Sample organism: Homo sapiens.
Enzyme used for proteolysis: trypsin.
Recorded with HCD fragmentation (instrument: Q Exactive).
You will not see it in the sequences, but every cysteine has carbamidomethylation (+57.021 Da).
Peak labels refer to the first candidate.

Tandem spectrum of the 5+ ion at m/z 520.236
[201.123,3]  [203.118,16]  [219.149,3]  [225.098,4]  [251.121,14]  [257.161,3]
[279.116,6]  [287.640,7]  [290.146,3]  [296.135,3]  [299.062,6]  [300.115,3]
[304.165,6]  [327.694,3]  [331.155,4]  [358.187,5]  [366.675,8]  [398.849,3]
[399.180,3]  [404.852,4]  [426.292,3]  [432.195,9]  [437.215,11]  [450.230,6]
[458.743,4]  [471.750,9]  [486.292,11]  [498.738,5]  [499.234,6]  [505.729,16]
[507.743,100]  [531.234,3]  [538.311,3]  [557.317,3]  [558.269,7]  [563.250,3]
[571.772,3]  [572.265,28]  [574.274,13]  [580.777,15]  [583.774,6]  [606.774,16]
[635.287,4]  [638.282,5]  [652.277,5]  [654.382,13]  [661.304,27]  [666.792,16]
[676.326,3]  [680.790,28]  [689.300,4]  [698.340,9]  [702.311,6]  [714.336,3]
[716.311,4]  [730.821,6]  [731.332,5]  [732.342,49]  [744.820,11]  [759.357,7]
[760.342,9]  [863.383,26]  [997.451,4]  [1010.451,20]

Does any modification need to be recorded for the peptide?
No, there is none to report.

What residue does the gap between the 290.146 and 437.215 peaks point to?
Gap 147.069: phenylalanine (F), residue mass 147.068.

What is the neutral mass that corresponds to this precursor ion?
2596.144 Da, calculated as (m/z − 1.00728) × 5.

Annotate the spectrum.
290.146,y2+ +DR
437.215,y3+ +F
574.274,y4+ +H
287.640,y4++
661.304,y5+ +S
331.155,y5++
732.342,y6+ +A
366.675,y6++
863.383,y7+ +M
432.195,y7++
1010.451,y8+ +F
505.729,y8++
583.774,y10++ +GV
426.292,b3+ +LRR
358.187,b5++ +EC
450.230,b7++ +PS
507.743,b8++ +D
572.265,b9++ +E
652.277,b10++ +C
680.790,b11++ +G
716.311,b12++ +A
744.820,b13++ +G
714.336,y6-H2O+
538.311,b4-NH3+
698.340,b5-NH3+
997.451,b8-NH3+
498.738,b8-H2O++
499.234,b8-NH3++
225.098,internal SH
251.121,internal FM-CO
279.116,internal FM
296.135,internal ASH
304.165,internal GVF

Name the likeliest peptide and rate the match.
LRRECPSDECGAGVFMASHFDR, probability 99%